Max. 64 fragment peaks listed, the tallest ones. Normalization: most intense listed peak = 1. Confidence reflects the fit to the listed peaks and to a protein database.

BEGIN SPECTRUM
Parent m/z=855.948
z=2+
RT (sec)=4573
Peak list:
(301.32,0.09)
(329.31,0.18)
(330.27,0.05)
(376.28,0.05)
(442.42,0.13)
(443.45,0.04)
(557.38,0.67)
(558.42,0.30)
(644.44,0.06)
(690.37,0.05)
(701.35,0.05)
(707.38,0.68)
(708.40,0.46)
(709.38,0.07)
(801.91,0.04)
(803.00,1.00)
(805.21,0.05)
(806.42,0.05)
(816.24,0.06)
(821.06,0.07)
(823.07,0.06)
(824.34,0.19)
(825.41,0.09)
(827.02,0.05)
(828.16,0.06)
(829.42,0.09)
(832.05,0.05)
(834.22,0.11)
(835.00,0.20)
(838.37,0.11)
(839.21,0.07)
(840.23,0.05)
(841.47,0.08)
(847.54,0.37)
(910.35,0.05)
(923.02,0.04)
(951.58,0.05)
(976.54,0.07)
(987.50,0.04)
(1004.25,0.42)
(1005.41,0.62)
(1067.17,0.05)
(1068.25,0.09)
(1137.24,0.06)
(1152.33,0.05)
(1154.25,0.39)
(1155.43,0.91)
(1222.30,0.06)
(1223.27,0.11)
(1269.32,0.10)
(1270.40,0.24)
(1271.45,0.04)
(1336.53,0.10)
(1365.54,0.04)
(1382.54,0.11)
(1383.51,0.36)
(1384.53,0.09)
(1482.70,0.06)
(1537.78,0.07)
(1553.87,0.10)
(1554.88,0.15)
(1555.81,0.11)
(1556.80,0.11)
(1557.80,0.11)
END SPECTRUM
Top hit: [TMT6plex]-VIDSGTSDFALSNR (prob. 99%)
Modified residues: a TMT 6/10/11-plex tag on the N-terminus
Bonds covered: 7 of 13
Protein match: Alpha-mannosidase 2x (MAN2A2, P49641)
Location: 755-768
Order not shown by the fragments: T6-D8, F9-L11, S12-R14
Annotated peaks: [(301.32, "a1"), (329.31, "b1"), (376.28, "y3"), (442.42, "b2"), (443.45, "b2 13C"), (557.38, "b3"), (558.42, "b3 13C"), (644.44, "b4"), (690.37, "y6-NH3"), (701.35, "b5"), (707.38, "y6"), (805.21, "y7-NH3"), (976.54, "a8"), (1004.25, "b8"), (1154.25, "y11"), (1269.32, "y12"), (1365.54, "y13-NH3"), (1382.54, "y13")]

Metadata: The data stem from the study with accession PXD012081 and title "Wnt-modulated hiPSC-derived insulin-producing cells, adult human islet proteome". Sample origin: Homo sapiens. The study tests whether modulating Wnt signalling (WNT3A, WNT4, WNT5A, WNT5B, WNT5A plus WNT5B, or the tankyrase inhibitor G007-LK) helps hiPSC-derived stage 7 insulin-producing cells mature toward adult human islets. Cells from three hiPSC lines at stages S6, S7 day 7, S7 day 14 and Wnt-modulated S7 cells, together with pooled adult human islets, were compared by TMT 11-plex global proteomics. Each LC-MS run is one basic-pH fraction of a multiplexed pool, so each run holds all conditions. Experimental condition: run type: fraction series; material: hiPSC-derived pancreatic endocrine cells and adult pancreatic islets (mixed in TMT pool); extract: basic pH reversed-phase peptide fraction. The digesting enzyme was trypsin. How were the spectra acquired? On Orbitrap Fusion, using CID. The fragment scans are low resolution (about ±0.5 m/z).